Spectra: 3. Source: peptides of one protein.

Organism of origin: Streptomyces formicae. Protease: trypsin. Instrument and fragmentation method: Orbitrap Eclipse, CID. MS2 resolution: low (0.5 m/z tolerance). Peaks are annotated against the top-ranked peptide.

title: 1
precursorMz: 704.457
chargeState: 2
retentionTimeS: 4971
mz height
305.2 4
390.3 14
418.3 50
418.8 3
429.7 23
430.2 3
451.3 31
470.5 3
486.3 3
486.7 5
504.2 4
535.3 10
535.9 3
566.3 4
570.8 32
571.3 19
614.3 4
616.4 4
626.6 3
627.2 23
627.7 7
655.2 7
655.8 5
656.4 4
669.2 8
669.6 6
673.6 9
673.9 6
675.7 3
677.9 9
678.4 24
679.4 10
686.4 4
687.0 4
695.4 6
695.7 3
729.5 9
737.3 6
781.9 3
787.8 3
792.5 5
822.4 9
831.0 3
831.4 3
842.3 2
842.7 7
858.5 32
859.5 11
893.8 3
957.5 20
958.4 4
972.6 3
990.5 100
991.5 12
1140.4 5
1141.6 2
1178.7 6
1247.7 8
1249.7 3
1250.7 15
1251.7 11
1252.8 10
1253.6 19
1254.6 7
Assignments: 451.3 [y1 +K[TMTpro]]; 566.3 [y2 +D]; 679.4 [y3 +L]; 792.5 [y4 +I]; 990.5 [y6 +PT]; 418.3 [b1 +[TMTpro]-L]; 616.4 [b3 +PT]; 729.5 [b4 +I]; 957.5 [b6 +LD]; 972.6 [y6-H2O]; 390.3 [a1]; 958.4 [b6 13C]; 991.5 [y6 13C]
Rank 1: [TMTpro]-LPTILDK[TMTpro]
Estimated confidence: 99%
Also possible: nothing close

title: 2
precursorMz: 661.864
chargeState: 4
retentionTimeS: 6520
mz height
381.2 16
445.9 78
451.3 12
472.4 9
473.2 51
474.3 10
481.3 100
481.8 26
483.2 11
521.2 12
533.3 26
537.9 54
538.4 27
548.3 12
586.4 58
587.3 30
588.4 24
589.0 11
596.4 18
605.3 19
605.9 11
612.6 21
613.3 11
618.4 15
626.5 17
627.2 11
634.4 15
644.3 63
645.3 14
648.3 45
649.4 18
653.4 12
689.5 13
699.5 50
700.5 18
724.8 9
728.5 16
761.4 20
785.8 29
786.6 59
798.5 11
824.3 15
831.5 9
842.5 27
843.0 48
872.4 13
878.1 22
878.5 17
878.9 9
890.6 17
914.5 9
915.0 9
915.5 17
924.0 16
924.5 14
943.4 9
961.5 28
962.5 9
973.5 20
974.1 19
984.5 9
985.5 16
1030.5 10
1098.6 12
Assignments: 473.2 [y4]; 586.4 [y5 +I]; 699.5 [y6 +L]; 798.5 [y7 +V]; 984.5 [y9 +DA]; 728.5 [y13²⁺]; 785.8 [y14²⁺ +D]; 842.5 [y15²⁺ +L]; 878.1 [y16²⁺ +A]; 648.3 [b3 +[TMTpro]-ITE]; 761.4 [b4 +L]; 890.6 [b5 +E]; 445.9 [b5²⁺]; 961.5 [b6 +A]; 481.3 [b6²⁺]; 537.9 [b7²⁺ +L]; 924.0 [b14²⁺]; 973.5 [b15²⁺ +V]; 474.3 [y4 13C]; 649.4 [b3 13C]; 700.5 [y6 13C]; 962.5 [b6 13C]
Rank 1: [TMTpro]-ITELEALDDENLDAVLINIAR
Estimated confidence: 99%
Also possible: nothing close

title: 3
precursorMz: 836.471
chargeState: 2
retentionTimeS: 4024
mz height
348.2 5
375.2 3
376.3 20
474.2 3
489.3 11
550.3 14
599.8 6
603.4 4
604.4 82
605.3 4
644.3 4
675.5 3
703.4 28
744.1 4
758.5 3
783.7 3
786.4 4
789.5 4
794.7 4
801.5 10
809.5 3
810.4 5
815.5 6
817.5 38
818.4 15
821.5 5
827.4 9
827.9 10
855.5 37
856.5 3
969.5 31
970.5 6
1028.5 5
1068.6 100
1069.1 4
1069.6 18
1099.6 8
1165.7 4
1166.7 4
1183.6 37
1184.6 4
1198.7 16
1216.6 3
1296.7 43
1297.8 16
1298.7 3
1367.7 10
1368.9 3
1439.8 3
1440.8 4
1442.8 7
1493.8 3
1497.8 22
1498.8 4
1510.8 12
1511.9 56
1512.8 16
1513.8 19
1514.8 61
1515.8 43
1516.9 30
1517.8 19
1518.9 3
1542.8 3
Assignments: 375.2 [y3 +AER]; 474.2 [y4 +V]; 644.3 [y6 +AV]; 758.5 [y7 +N]; 855.5 [y8 +P]; 969.5 [y9 +N]; 1068.6 [y10 +V]; 1183.6 [y11 +D]; 1296.7 [y12 +L]; 376.3 [b1 +[TMTpro]-A]; 489.3 [b2 +L]; 604.4 [b3 +D]; 703.4 [b4 +V]; 817.5 [b5 +N]; 1028.5 [b7 +PN]; 1099.6 [b8 +A]; 1198.7 [b9 +V]; 1297.8 [b10 +V]; 1497.8 [b12 +AE]; 1165.7 [y11-H2O]; 1166.7 [y11-NH3]; 348.2 [a1]; 675.5 [a4]; 789.5 [a5]; 827.4 [p-H2O²⁺]; 605.3 [b3 13C]; 818.4 [b5 13C]; 856.5 [y8 13C]; 970.5 [y9 13C]; 1184.6 [y11 13C]; 1298.7 [b10 13C]; 1498.8 [b12 13C]
Rank 1: [TMTpro]-ALDVNPNAVVAER
Estimated confidence: 99%
Also possible: nothing close

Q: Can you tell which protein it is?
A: RelA/SpoT domain protein (KY5_6240, A0A291QI73).

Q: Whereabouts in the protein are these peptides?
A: ALDVNPNAVVAER (60-72), LPTILDK (76-82), ITELEALDDENLDAVLINIAR (294-314).

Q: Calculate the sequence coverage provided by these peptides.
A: The protein has 340 residues and they cover 41 of them (12%).